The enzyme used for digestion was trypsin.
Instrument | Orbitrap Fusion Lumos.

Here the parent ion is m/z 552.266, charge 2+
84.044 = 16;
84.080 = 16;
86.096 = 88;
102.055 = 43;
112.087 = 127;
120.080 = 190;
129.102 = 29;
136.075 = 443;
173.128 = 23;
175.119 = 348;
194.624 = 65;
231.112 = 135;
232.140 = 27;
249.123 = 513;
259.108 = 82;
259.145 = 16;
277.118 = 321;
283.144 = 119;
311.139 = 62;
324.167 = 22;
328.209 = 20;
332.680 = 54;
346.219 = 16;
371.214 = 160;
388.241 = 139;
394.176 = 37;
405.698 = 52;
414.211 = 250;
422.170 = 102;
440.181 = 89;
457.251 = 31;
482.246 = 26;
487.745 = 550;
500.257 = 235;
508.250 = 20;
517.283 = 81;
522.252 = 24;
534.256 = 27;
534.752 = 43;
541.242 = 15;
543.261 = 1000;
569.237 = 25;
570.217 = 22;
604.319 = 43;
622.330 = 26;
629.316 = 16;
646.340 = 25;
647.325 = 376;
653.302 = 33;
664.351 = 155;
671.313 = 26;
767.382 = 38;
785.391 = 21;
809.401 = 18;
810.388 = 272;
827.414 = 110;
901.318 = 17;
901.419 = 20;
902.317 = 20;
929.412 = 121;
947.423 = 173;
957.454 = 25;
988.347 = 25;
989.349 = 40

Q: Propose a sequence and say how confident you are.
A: EFYFEGRR
Assignment confidence: 99%
Alternatives: nothing close

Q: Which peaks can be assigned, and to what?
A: imm. E-H2O at 84.04, a1 at 102.06, imm. R-NH3 at 112.09, imm. F at 120.08, imm. Y at 136.08, y1 at 175.12, a2 at 249.12, b2-H2O at 259.11, y4^2 at 259.15, b2 at 277.12, internal FY-CO at 283.14, internal FY at 311.14, y5-NH3^2 at 324.17, y5^2 at 332.68, y3-NH3 at 371.21, y3 at 388.24, y6-NH3^2 at 405.70, y6^2 at 414.21, b3-H2O at 422.17, b3 at 440.18, y7^2 at 487.75, y4-NH3 at 500.26, y4 at 517.28, parent-H2O^2 at 543.26, b4-H2O at 569.24, y5-H2O at 646.34, y5-NH3 at 647.33, y5 at 664.35, y6-H2O at 809.40, y6-NH3 at 810.39, y6 at 827.41, a7 at 901.42, b7 at 929.41, y7-NH3 at 957.45

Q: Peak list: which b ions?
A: b2, b3 and b7.

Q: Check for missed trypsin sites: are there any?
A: The missed-cleavage count is 1, with no cut after R7.

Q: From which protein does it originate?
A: RagB/SusD family nutrient uptake outer membrane protein (CTM46_03475, A0A2D3LMG8), residues 485 to 492; it is shared, with other genes numbering 12.

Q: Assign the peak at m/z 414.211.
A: Peak at m/z 414.211, assigned y6^2: the last 6 residues (YFEGRR), charge 2+.